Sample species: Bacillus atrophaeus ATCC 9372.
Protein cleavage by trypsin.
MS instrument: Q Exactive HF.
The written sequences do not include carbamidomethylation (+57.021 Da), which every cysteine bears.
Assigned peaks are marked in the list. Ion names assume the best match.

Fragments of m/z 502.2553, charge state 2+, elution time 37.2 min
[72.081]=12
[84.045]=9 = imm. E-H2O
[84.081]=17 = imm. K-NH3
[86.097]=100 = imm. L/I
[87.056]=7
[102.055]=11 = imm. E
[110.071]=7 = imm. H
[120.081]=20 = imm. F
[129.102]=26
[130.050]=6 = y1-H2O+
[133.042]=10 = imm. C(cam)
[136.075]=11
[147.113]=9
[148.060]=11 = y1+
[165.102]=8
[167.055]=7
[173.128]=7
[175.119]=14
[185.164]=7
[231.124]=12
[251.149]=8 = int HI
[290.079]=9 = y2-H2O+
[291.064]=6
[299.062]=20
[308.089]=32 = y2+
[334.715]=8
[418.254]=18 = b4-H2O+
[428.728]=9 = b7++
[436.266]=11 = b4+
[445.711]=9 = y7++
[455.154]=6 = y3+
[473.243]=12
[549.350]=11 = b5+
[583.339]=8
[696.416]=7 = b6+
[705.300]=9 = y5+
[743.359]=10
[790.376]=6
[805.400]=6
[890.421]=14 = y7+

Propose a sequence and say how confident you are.
IGKHIFCE - confident, 99%